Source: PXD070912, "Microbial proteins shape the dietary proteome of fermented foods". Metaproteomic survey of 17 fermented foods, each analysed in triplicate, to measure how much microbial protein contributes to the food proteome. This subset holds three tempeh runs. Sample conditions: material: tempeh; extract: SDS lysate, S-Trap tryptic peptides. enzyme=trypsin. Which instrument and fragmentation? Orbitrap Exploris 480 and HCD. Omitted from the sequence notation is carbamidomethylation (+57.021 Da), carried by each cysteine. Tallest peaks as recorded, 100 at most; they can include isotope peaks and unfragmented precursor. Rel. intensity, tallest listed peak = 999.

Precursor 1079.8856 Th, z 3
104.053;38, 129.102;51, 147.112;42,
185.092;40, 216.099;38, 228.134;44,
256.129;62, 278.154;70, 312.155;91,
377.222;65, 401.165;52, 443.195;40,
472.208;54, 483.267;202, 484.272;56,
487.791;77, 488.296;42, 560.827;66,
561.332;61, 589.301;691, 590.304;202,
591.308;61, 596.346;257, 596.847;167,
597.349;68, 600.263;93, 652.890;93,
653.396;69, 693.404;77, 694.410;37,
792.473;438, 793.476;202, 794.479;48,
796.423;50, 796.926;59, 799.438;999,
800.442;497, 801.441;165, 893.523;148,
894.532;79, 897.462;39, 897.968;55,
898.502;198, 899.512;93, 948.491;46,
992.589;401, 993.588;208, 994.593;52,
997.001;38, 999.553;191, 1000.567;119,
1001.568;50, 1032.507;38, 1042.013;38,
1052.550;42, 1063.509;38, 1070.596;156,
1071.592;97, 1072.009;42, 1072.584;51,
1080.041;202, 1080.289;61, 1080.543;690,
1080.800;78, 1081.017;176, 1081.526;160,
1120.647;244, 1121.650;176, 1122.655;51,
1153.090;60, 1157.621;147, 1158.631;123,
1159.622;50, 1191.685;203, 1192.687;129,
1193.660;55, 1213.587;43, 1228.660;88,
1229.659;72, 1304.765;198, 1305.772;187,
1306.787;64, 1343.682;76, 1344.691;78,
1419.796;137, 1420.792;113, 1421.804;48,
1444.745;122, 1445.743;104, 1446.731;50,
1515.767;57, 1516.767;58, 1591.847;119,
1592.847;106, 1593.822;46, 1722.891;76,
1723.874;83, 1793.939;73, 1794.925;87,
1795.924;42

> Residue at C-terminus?
The residue is lysine (K).

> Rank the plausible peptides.
(+42.01)-AAAARPLVTVQALDGDMATDASATVPIPDVMK
Confidence in the match: almost certain

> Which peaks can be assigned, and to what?
imm. M (104.053) | y1-H2O (129.102) | y1 (147.112) | b2 (185.092) | a3 (228.134) | b3 (256.129) | y2 (278.154) | internal PDV (312.155) | y3 (377.222) | internal LDGD (401.165) | internal PDVM (443.195) | b5 (483.267) | b5 13C (484.272) | b10-H2O²⁺ (487.791) | b10-H2O²⁺ 13C (488.296) | b11²⁺ (560.827) | b11²⁺ 13C (561.332) | y5 (589.301) | y5 13C (590.304) | y5 13C2 (591.308) | b12²⁺ (596.346) | b12²⁺ 13C (596.847) | b12²⁺ 13C2 (597.349) | b13²⁺ (652.890) | b13²⁺ 13C (653.396) | b7 (693.404) | b7 13C (694.410) | b8 (792.473) | b8 13C (793.476) | b8 13C2 (794.479) | b16²⁺ (796.423) | b16²⁺ 13C (796.926) | y7 (799.438) | y7 13C (800.442) | y7 13C2 (801.441) | b9 (893.523) | b9 13C (894.532) | b18²⁺ (897.462) | b18²⁺ 13C (897.968) | y8 (898.502) | y8 13C (899.512) | b10 (992.589) | b10 13C (993.588) | b10 13C2 (994.593) | b20-NH3²⁺ (997.001) | y9 (999.553) | y10 (1070.596) | y10 13C (1071.592) | b11 (1120.647) | b11 13C (1121.650) | b11 13C2 (1122.655) | y11 (1157.621) | y11 13C (1158.631) | b12 (1191.685) | b12 13C (1192.687) | y12 (1228.660) | y12 13C (1229.659) | b13 (1304.765) | b13 13C (1305.772) | y13 (1343.682) | y13 13C (1344.691) | b14 (1419.796) | b14 13C (1420.792) | b14 13C2 (1421.804) | y14 (1444.745) | y14 13C (1445.743) | y15 (1515.767) | y15 13C (1516.767) | b16 (1591.847) | b16 13C (1592.847) | b17 (1722.891) | b18 (1793.939)

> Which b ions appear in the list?
b2, b3, b5, b7, b8, b9, b10, b11, b12, b13, b14, b16, b17 and b18.

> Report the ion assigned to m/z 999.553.
The annotation at m/z 999.553 is y9, which stands for the last 9 residues (TVPIPDVMK), charge 1+.